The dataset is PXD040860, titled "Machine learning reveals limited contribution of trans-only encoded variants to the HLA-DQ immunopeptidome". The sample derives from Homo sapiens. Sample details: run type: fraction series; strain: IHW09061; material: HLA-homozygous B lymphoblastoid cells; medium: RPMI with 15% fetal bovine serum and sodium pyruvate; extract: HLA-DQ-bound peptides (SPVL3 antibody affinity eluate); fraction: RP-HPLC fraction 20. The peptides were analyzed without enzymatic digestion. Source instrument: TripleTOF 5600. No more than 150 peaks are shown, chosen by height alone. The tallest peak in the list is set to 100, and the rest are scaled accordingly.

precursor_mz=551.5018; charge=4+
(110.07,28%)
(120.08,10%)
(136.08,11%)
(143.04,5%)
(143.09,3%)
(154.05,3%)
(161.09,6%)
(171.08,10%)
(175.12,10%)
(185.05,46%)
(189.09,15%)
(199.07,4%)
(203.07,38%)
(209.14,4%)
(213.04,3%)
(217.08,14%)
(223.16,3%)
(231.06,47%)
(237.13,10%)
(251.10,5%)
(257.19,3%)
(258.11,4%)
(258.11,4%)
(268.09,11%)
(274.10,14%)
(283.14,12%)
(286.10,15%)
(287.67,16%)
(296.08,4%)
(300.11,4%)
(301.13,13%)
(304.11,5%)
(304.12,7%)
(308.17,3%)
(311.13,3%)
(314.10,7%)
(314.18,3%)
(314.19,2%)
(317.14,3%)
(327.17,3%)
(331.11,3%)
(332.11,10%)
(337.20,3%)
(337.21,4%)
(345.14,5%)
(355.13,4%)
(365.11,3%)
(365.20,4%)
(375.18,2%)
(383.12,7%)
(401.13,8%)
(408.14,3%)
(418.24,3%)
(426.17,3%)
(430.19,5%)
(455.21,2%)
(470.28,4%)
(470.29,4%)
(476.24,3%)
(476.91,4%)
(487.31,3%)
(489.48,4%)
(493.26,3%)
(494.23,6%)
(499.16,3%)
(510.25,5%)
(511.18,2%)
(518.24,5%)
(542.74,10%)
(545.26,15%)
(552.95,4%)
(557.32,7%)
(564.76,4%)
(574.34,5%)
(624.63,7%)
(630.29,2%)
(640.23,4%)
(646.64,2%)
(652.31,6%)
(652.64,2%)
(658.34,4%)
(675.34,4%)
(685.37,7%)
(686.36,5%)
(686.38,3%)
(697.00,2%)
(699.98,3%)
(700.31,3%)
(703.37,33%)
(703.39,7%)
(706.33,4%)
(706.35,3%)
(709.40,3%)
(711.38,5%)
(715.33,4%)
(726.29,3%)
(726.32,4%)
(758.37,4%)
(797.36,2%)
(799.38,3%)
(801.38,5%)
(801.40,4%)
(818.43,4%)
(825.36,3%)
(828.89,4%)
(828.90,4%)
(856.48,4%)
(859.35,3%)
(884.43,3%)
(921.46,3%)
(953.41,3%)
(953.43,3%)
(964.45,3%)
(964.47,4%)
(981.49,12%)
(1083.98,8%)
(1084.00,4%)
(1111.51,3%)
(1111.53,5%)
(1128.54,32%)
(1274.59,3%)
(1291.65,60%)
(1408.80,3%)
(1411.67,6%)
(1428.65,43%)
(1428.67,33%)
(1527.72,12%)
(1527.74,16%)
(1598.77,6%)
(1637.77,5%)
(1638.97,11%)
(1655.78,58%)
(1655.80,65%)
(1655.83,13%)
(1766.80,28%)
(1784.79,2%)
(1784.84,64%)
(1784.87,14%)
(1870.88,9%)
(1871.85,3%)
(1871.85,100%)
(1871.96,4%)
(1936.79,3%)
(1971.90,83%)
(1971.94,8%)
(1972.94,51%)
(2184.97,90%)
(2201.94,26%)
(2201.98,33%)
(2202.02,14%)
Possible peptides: {"DDTSEGAVHYFYDESGVRR": "99%"}
Formula: C94H135N27O35
Monoisotopic mass: 2201.9614 Da
Matched intensity: 51%
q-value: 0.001
From protein: Pecanex-like protein 3 (PCNX3, Q9H6A9)
Precursor neutral mass: 2201.978 Da
Order taken from the database: G16-R18
Peak identities: 110.07 (imm(H)) | 120.08 (imm(F)) | 136.08 (imm(Y)) | 161.09 (internal TS-28) | 171.08 (internal TS-18) | 175.12 (y_1) | 189.09 (internal TS) | 199.07 (internal DT-18) | 203.07 (a_2) | 209.14 (internal VH-28) | 213.04 (b_2-18) | 217.08 (internal DT) | 231.06 (b_2) | 237.13 (internal VH) | 258.11 (internal EGA) | 274.10 (internal SEG) | 287.67 (y_5^2) | 301.13 (internal HY) | 304.11 (a_3) | 308.17 (internal AVH) | 314.10 (b_3-18) | 314.19 (y_2-17) | 332.11 (b_3) | 345.14 (internal SEGA) | 365.20 (internal GAVH) | 401.13 (b_4-18) | 408.14 (internal YDE) | 470.28 (y_4-17) | 476.91 (y_11^3) | 487.31 (y_4) | 557.32 (y_5-17) | 564.76 (y_9^2) | 574.34 (y_5) | 624.63 (y_16^3) | 685.37 (y_6-18) | 686.36 (y_6-17) | 686.38 (y_6-18 iso1) | 703.39 (y_6) | 706.33 (y_11-17^2) | 801.38 (y_7-17) | 818.43 (y_7) | 884.43 (y_15-17^2) | 964.47 (y_8-17) | 981.49 (y_8) | 1111.53 (y_9-17) | 1128.54 (y_9) | 1274.59 (y_10-17) | 1291.65 (y_10) | 1411.67 (y_11-17) | 1428.67 (y_11) | 1527.74 (y_12) | 1598.77 (y_13) | 1637.77 (y_14-18) | 1655.80 (y_14) | 1766.80 (y_15-18) | 1784.84 (y_15) | 1871.85 (y_16) | 1972.94 (y_17)